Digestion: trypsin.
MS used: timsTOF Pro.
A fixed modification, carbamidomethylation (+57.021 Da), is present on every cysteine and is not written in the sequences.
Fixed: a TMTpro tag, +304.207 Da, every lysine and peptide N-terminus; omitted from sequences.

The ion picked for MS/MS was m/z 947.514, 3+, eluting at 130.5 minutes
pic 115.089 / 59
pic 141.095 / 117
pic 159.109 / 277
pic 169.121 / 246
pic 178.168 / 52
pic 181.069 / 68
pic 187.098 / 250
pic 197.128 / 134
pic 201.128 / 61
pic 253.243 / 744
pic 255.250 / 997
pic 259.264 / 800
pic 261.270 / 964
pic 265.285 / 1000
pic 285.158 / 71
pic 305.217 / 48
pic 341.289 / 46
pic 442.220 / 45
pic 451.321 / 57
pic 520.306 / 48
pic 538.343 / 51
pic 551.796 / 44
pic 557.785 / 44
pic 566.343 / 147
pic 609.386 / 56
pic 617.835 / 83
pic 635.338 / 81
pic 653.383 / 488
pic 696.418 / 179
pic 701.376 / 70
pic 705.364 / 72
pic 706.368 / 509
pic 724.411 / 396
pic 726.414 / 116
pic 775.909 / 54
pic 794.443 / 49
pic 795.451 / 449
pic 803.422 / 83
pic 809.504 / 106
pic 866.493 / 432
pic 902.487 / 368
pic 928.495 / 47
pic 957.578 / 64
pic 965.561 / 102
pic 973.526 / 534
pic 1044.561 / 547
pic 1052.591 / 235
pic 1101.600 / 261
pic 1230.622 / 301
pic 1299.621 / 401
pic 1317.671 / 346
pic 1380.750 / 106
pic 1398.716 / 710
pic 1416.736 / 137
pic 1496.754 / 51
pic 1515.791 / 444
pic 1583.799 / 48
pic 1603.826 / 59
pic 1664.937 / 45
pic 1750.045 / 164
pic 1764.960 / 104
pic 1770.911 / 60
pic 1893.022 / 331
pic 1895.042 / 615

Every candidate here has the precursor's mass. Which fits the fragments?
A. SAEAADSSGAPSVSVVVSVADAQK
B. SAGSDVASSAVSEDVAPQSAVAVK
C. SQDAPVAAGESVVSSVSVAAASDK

Chosen: C (SQDAPVAAGESVVSSVSVAAASDK). Compare the matched b and y ions: 1 for A, 2 for B and 20 for C.

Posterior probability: 99%
Identified fragments: 451.321 = y1; 566.343 = y2; 653.383 = y3; 724.411 = y4; 795.451 = y5; 866.493 = y6; 965.561 = y7; 1052.591 = y8; 520.306 = b2; 635.338 = b3; 706.368 = b4; 803.422 = b5; 902.487 = b6; 973.526 = b7; 1044.561 = b8; 1101.600 = b9; 1230.622 = b10; 1317.671 = b11; 1416.736 = b12; 1515.791 = b13; 1398.716 = b12-18; 1770.911 = b16-18; 197.128 = int(PV); 305.217 = tag ion